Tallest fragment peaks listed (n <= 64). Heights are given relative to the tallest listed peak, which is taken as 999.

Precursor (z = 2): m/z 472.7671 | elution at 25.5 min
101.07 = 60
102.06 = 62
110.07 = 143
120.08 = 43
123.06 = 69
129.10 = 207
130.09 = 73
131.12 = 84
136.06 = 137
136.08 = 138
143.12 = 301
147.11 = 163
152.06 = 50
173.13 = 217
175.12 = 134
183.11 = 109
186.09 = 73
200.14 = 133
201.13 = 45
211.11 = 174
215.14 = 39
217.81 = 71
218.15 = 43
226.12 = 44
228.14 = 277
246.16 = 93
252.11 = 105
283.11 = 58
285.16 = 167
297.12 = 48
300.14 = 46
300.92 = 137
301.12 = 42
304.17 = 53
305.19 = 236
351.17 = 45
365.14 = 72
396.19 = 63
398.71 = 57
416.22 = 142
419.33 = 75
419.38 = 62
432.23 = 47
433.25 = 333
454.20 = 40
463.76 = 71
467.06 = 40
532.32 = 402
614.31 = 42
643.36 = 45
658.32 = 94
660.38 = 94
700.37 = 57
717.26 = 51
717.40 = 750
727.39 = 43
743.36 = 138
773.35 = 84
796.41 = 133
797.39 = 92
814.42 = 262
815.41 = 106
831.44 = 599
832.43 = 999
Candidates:
#1 INGQVQSAK 99%
PTMs: none
Calculated mass: 943.5087 Da
Error: +11.6 ppm
Taxon: Brochothrix thermosphacta
Observed mass: 943.520 Da
Specificity: one end was not made by the enzyme
Peak identities: Imm-Q at 101.07; y1-H2O at 129.10; y1-NH3 at 130.09; y1 at 147.11; internal GQ at 186.09; a2 at 200.14; y2-NH3 at 201.13; b2-NH3 at 211.11; y2 at 218.15; b2 at 228.14; b3 at 285.16; internal NGQ at 300.14; y3 at 305.19; b4-NH3 at 396.19; y8(2+) at 416.22; y4 at 433.25; parent-H2O(2+) at 463.76; y5 at 532.32; y6-NH3 at 643.36; y6 at 660.38; y7-NH3 at 700.37; y7 at 717.40; b7 at 727.39; y8-NH3 at 814.42; y8 at 831.44

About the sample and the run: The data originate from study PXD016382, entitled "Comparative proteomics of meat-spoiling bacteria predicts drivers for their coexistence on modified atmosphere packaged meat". The sample: material: bacterial cells; medium: meat simulation medium; time: exponential growth phase. Enzyme used for proteolysis: trypsin. Measured on Q Exactive HF-X (HCD).